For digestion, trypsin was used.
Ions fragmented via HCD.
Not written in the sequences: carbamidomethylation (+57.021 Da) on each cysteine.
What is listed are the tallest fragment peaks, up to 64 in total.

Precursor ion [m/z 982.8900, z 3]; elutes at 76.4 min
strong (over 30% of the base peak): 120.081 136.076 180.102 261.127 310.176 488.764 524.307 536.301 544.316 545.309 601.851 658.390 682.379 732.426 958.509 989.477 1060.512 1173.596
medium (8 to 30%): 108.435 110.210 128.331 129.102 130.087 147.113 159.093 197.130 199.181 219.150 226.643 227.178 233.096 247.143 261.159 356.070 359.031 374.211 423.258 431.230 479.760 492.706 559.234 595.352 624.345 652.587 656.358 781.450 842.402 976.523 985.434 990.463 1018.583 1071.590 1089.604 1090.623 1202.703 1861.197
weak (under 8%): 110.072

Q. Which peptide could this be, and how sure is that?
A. IM(+15.99)LGISLMTLLLFVVLLAFCSATLYK
Posterior probability: 99%

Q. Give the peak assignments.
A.
F immonium	120.081
y1-H2O	129.102
y1-NH3	130.087
Y immonium	136.076
y1	147.113
b2-CH4SO	197.130
internal-FV-CO	219.150
internal-MT	233.096
internal-FV	247.143
b2	261.127
internal-LF	261.159
y2	310.176
b3	374.211
y3	423.258
b4	431.230
y4	524.307
b5	544.316
y5	595.352
y6	682.379
y7	842.402
b9-H2O	958.509
b9	976.523
y8	989.477
y9	1060.512
b10-H2O	1071.590
b10	1089.604
y10	1173.596

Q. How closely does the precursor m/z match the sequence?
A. Compared with the calculated m/z (982.8889), the error amounts to +1.1 ppm.

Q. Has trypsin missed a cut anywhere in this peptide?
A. The peptide contains none.

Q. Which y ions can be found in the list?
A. y1, y2, y3, y4, y5, y6, y7, y8, y9 and y10.

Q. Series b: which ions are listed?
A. b2, b3, b4, b5, b9 and b10.